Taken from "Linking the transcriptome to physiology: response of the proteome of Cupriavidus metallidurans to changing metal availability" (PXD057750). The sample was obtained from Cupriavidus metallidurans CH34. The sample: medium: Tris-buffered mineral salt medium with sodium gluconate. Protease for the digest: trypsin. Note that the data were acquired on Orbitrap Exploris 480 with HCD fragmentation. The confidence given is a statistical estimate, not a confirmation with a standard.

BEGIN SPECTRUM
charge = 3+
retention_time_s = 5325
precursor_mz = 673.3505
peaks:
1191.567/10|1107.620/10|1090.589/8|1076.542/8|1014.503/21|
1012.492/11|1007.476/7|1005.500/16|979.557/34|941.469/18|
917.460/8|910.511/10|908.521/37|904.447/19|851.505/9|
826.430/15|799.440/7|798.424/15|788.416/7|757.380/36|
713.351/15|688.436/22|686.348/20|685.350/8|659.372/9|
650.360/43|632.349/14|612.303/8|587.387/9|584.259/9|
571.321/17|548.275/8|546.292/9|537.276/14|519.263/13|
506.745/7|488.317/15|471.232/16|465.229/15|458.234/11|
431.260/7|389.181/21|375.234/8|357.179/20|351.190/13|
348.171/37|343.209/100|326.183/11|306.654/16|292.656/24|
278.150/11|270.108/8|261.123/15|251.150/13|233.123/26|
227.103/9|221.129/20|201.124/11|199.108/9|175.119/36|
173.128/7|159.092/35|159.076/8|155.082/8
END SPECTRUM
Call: GPLIHAQTWPEELDVQGK - highly likely
PTMs: none; Calculated monoisotopic mass: 2017.0269 Da; Protein: Flavin-containing monooxygenase FMO:IMP dehydrogenase/GMP reductase:FAD dependent oxidoreductase (Rmet_1565, Q1LN28); Protein's organism: Cupriavidus metallidurans; Observed mass: 2017.030 Da
Identified fragments: 431.26 [y4], 546.29 [y5 +D], 659.37 [y6 +L], 788.42 [y7 +E], 917.46 [y8 +E], 1014.50 [y9 +P], 155.08 [b2 +GP], 159.09 [Imm-W]
Likely co-fragmented peptide: LHGQTIPYQAGYTVLTVR/3 at m/z 673.04, with 175.12 [y1], 251.15 [b2], 375.23 [y3], 488.32 [y4], 537.28 [b5], 587.39 [y5], 650.36 [b6], 688.44 [y6], 908.52 [y8], 979.56 [y9], 1107.62 [y10]